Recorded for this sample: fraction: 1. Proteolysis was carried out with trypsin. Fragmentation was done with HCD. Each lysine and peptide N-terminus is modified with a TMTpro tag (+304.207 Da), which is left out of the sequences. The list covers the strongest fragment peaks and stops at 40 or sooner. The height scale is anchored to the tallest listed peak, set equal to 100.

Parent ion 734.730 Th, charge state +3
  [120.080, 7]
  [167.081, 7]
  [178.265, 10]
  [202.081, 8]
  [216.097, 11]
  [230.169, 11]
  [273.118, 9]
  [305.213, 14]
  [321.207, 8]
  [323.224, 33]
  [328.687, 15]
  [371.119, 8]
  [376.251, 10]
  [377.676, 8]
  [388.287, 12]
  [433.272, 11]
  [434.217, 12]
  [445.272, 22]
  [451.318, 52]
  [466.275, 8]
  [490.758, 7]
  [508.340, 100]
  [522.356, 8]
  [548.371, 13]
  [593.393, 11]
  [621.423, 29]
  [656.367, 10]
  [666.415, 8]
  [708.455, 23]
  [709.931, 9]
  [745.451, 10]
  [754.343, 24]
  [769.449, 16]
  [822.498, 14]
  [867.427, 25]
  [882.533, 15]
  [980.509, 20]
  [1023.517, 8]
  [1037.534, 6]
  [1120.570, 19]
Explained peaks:
y1	451.318
y2	508.340
y3	621.423
y4	708.455
y5	822.498
b1	376.251
b4	754.343
b5	867.427
b6	980.509
b7	1037.534
b2-H3PO4	445.272
b4-H3PO4	656.367
b5-H3PO4	769.449
b6-H3PO4	882.533
internal NS	202.081
internal NT	216.097
internal GNT	273.118
whole tag	305.213
Hits:
  AS(ph)PNLIGNTGANSLGK	99%
Elemental formula: C79[13C]14H159N22[15N]4O32P
Calculated mass: 2201.1702 Da
Matched intensity: 63%
Bond coverage: 10 of 15
Residues whose order the peaks leave open: S2-N4, N8-A11